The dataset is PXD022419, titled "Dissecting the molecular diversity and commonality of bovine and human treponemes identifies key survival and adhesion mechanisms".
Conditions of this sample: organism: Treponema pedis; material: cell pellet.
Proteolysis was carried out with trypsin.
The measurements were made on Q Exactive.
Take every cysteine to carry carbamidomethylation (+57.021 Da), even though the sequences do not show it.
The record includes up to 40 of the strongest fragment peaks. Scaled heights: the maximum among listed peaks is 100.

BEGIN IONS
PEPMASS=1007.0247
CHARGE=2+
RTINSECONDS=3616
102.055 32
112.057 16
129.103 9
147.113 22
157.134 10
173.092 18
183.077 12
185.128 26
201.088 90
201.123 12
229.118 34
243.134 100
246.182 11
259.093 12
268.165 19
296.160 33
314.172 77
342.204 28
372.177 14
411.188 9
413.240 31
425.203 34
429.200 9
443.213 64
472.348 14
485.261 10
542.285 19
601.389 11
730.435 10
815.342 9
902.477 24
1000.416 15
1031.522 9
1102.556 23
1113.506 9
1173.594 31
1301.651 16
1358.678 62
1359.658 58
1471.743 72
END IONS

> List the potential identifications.
  EALEVLGGAAAEGDEELLVK	0.99

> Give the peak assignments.
y1: 147.113
y2: 246.182
y4: 472.348
y5: 601.389
y6: 730.435
y8: 902.477
y9: 1031.522
y10: 1102.556
y11: 1173.594
y13: 1301.651
y14: 1358.678
y15: 1471.743
b2: 201.088
b3: 314.172
b4: 443.213
b5: 542.285
y1-H2O: 129.103
b2-H2O: 183.077
b3-H2O: 296.160
b4-H2O: 425.203
a1: 102.055
a2: 173.092
internal AL-CO: 157.134
internal AL: 185.128
internal EV-CO: 201.123
internal EV: 229.118
internal LE: 243.134
internal EE: 259.093
internal LEV: 342.204
internal EEL: 372.177
internal ALEV: 413.240
internal EELL: 485.261

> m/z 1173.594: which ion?
m/z 1173.594 is y11: the last 11 residues (AAEGDEELLVK), charge 1+.

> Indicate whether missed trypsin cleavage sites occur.
No site was missed.

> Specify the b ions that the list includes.
b2, b3, b4 and b5.

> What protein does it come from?
Elongation factor G (TPE_1984, S6A120, Treponema pedis), residues 204 to 223.